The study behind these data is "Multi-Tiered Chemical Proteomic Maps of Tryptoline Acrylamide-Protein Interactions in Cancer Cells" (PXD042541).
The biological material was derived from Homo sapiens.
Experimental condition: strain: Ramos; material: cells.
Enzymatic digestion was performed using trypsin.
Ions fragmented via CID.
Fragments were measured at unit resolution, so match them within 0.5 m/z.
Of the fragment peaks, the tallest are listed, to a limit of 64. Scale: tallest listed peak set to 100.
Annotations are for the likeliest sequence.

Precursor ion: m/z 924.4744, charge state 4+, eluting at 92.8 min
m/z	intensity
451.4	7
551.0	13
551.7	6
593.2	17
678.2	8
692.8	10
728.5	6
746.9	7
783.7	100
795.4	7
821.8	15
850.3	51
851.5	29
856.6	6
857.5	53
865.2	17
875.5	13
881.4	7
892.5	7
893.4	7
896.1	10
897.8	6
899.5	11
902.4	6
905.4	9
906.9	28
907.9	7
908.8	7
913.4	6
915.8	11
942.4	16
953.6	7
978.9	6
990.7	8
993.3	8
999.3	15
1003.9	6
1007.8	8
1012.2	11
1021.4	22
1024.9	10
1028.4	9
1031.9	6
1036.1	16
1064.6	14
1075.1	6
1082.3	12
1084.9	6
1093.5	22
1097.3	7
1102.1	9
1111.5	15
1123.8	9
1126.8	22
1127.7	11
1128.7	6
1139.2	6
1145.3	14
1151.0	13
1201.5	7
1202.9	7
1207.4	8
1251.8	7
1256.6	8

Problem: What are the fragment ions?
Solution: y9++ = 728.5, y11++ = 850.3, y15++ = 1021.4, y16++ = 1064.6, y17++ = 1093.5, y18++ = 1151.0, y21+++ = 857.5, y29+++ = 1145.3, b17++ = 856.6, b18++ = 906.9, b20++ = 999.3, b22-H2O++ = 1111.5

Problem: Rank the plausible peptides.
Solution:
1. YVLTGRYDSAPATDGSGTALGWTVAWK(tmtpro)NNYR: 0.98

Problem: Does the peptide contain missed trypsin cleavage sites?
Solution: 2 altogether: after R6 and K27.